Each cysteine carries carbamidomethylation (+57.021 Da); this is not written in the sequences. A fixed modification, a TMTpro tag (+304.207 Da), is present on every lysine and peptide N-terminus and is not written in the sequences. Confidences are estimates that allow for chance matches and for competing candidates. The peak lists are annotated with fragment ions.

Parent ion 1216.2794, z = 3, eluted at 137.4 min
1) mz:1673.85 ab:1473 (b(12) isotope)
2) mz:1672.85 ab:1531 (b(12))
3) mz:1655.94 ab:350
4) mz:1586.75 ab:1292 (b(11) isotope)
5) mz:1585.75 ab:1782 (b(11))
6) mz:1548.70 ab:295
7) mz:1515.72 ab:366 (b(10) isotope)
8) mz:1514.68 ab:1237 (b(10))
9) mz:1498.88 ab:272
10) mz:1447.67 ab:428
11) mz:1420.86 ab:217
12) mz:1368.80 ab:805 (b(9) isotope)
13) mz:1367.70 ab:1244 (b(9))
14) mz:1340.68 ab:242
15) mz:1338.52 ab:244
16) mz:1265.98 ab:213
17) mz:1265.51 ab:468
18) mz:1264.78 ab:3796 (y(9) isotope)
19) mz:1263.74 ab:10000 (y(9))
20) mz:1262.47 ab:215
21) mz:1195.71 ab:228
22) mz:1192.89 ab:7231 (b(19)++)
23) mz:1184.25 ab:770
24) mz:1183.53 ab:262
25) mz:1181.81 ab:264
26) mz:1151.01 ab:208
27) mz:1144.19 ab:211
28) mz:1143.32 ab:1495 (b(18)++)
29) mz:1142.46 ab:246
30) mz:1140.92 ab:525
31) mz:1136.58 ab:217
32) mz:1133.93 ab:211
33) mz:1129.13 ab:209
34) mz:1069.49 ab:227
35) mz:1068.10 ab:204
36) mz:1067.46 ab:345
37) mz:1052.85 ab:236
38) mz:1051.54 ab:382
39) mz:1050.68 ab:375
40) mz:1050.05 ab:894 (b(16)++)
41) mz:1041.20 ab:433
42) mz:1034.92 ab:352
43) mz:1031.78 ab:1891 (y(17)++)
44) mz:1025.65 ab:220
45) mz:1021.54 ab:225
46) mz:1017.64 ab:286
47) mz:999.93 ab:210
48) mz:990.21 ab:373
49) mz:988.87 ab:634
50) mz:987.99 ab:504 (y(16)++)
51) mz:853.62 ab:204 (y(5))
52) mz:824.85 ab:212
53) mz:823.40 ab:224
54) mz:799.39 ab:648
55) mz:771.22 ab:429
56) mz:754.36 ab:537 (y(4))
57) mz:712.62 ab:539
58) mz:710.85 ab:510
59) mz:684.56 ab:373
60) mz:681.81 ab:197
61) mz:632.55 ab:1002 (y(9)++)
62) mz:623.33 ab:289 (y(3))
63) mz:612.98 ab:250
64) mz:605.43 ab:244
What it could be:
1. WNSNDFIDAFASPTEVEGVPDPTVMATK | firm, 99%
Bonds covered: 10 of 27; Organism: Mus musculus; Residues whose order the peaks leave open: W1-A9, P13-V16, E17-G18, P20-T23, A26-K28

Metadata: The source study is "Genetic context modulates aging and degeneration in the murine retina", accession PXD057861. Sample: Mus musculus. The sample: material: retina; mixed conditions: nine mouse strains at 4, 12 and 18 months, both sexes, plus pooled carrier channel. The proteins had been digested by trypsin. Acquired on Orbitrap Eclipse with CID. Fragment m/z values are accurate only to about 0.5.